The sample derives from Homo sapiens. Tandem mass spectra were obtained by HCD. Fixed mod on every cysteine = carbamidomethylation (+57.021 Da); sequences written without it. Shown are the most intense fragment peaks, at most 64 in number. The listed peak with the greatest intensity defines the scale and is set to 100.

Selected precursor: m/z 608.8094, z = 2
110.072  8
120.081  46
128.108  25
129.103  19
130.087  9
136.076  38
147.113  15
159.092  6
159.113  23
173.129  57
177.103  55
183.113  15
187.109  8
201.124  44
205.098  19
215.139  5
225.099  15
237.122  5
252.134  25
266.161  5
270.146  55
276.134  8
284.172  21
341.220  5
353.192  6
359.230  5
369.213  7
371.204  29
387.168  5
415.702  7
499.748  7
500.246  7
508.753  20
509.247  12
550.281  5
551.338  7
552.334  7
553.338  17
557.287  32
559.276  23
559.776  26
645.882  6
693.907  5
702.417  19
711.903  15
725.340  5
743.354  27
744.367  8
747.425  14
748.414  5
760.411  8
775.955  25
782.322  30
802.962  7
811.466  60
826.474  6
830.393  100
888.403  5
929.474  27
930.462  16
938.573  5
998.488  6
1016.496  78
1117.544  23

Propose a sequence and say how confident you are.
- VTSVSWWSHK	99%

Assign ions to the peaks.
110.072 = imm H; 129.103 = y1-H2O; 130.087 = y1-NH3; 147.113 = y1; 159.092 = imm W; 159.113 = internal-SV-CO; 173.129 = a2; 183.113 = b2-H2O; 187.109 = internal-SV; 201.124 = b2; 225.099 = internal-SH; 266.161 = y2-H2O; 270.146 = b3-H2O; 284.172 = y2; 353.192 = y3-H2O; 369.213 = b4-H2O; 371.204 = y3; 415.702 = y6++; 499.748 = y8-H2O++; 500.246 = y8-H2O++ iso1; 508.753 = y8++; 557.287 = y4; 559.276 = y9++; 559.776 = y9++ iso1; 830.393 = y6; 998.488 = y8-H2O; 1016.496 = y8; 1117.544 = y9

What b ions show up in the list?
b2.

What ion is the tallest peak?
m/z 830.393, ion y6, the last 6 residues (SWWSHK), charge 1+.

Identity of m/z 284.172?
It is y2 at m/z 284.172: the last 2 residues (HK), charge 1+.

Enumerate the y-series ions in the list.
y1, y2, y3, y4, y6, y8 and y9.